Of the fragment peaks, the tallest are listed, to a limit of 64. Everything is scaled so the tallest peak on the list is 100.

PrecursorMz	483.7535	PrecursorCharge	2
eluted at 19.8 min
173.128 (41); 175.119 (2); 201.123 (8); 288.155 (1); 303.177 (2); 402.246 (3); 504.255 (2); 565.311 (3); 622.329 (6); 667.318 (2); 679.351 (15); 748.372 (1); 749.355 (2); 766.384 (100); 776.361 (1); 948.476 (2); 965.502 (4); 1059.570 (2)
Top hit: SISGGYVQR
Chance of being right: 0.99
Modifications: none
Intensity explained: 94%
Bond coverage: 7 of 8
Order not shown by the fragments: S1-I2
Marked peaks:
173.128 a2
175.119 y1
201.123 b2
288.155 b3
303.177 y2
402.246 y3
565.311 y4
622.329 y5
679.351 y6
748.372 y7-H2O
749.355 y7-NH3
766.384 y7

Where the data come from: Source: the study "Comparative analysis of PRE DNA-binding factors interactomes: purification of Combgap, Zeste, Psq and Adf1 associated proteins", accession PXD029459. Sampled organism(s): Drosophila melanogaster. Sample conditions: strain: S2 cells; material: nuclear extract; extract: immunoprecipitation eluate. Enzyme: trypsin. Mass spectrometer used: Orbitrap Fusion Lumos.